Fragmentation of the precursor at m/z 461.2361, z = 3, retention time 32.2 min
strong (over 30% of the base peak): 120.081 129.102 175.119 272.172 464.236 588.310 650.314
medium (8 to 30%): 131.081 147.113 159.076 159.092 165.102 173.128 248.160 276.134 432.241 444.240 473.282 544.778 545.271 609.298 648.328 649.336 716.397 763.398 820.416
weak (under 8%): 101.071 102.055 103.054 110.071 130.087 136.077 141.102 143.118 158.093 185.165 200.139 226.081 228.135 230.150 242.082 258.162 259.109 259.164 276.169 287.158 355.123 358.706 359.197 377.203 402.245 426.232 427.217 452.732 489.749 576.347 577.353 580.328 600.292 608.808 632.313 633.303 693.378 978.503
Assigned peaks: 175.119 -> y_1 | 402.245 -> y_3 | 473.282 -> y_4 | 588.310 -> y_5 | 716.397 -> y_6 | 358.706 -> y_6++ | 432.241 -> y_7++ | 978.503 -> y_8 | 489.749 -> y_8++ | 276.134 -> b_2 | 158.093 -> y_1-NH3 | 544.778 -> y_9-H2O++ | 545.271 -> y_9-NH3++ | 608.808 -> y_10-H2O++ | 609.298 -> y_10-NH3++ | 259.109 -> b_2-NH3 | 101.071 -> Imm-Q | 120.081 -> Imm-F
Best hit: FQQDFKDANIR
Reliability: 0.90
Formula: C61H92N18O19; Theoretical neutral mass: 1380.6786 Da; Bonds covered: 8 of 10; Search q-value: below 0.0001

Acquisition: Species of origin: Maribacter sp. MAR_2009_72. Sample conditions: strain: MAR_2009_72 (DSM 29384); material: cells; medium: HaHa_100V with 0.3 g/L casamino acids; treatment: galactose; dose: 2 g/L; time: harvest at OD600 0.25. The proteins underwent trypsin digestion. Spectra from Q Exactive HF, fragmentation method HCD.